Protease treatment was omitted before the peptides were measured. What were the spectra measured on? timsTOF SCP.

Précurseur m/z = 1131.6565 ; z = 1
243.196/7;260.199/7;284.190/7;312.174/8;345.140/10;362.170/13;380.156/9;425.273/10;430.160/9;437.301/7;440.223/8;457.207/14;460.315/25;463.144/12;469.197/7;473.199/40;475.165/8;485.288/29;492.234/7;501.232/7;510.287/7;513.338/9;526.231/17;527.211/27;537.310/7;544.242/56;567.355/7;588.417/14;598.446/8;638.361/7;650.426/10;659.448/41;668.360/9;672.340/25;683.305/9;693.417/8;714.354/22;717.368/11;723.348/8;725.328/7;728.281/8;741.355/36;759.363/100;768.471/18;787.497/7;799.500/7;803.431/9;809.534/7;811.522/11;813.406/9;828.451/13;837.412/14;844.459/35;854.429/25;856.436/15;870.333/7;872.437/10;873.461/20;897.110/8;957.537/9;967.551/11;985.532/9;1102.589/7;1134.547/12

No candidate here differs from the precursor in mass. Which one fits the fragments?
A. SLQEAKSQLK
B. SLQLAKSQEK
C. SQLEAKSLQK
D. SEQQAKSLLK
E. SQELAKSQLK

Best fit: D
Compare the matched b and y ions: 4 for A, 2 for B, 2 for C, 12 for D and 5 for E.

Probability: 0.99
Assigned peaks: y2+ at 260.199 | b3+ at 345.140 | int(EQQA) at 457.207 | y4+ at 460.315 | b4+ at 473.199 | b5-H2O+ at 526.231 | b5-NH3+ at 527.211 | b5+ at 544.242 | y5+ at 588.417 | y6+ at 659.448 | b6+ at 672.340 | b7-H2O+ at 741.355 | b7+ at 759.363 | y7+ at 787.497 | a8+ at 844.459 | b8-H2O+ at 854.429 | b8+ at 872.437 | a9+ at 957.537 | b9-H2O+ at 967.551 | b9+ at 985.532